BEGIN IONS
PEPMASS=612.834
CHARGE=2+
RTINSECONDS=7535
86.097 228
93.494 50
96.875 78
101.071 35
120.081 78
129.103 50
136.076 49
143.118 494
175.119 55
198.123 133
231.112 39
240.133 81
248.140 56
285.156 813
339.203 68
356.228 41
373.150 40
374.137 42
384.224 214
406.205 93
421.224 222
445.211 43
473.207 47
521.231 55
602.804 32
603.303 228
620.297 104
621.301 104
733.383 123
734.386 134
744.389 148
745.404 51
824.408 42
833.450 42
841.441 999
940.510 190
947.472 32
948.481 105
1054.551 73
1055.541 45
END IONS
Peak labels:
86.097 → immonium L/I
143.118 → a1
175.119 → y1
285.156 → b2
356.228 → a3
384.224 → b3
421.224 → y7++
744.389 → y6
824.408 → y7-NH3
841.441 → y7
940.510 → y8
1054.551 → y9
Hits: {"[Carbamidomethyl]-INVPPLTEER": "85%", "other": "15%"}
Calculated mass: 1223.6510 Da
Intensity explained: 63%
Bonds covered: 5 of 9
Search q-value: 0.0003
Precursor neutral mass: 1223.653 Da
Order not shown by the fragments: P5-E9

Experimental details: Sample conditions: organism: Synechococcus; treatment: cyanophage infection. The peptides result from digestion with trypsin. The instrument was Q Exactive, and the fragmentation method was HCD.